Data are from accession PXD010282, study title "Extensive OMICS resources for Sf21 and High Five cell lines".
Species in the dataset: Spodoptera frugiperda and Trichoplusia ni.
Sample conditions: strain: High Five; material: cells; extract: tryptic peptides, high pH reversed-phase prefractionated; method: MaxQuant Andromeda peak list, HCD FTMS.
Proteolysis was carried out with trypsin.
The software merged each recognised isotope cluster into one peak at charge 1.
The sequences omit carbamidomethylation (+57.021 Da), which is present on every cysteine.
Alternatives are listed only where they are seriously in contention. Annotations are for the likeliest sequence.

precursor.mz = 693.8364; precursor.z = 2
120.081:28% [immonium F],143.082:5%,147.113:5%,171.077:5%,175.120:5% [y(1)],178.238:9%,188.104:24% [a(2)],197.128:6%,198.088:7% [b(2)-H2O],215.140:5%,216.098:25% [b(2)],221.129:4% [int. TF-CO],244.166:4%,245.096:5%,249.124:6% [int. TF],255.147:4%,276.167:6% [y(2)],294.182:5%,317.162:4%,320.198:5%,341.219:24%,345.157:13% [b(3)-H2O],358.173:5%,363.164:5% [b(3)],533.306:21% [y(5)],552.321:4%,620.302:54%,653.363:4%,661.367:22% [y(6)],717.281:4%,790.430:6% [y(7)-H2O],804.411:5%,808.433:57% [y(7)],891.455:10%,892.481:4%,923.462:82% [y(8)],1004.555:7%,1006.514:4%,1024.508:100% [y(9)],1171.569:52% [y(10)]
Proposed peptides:
1. NTFTN(deam)FQSAVTR [near certain, 99%]
Modified residues: deamidation on N5 | Chemical formula: C60H91N17O21 | Monoisotopic mass: 1385.6575 Da | Intensity explained: 71% | Cleavages seen: 8 of 11 | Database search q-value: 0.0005 | Species: Trichoplusia ni | Observed mass: 1385.658 Da | Order not fixed by the main ion series: N1-T2, S8-V10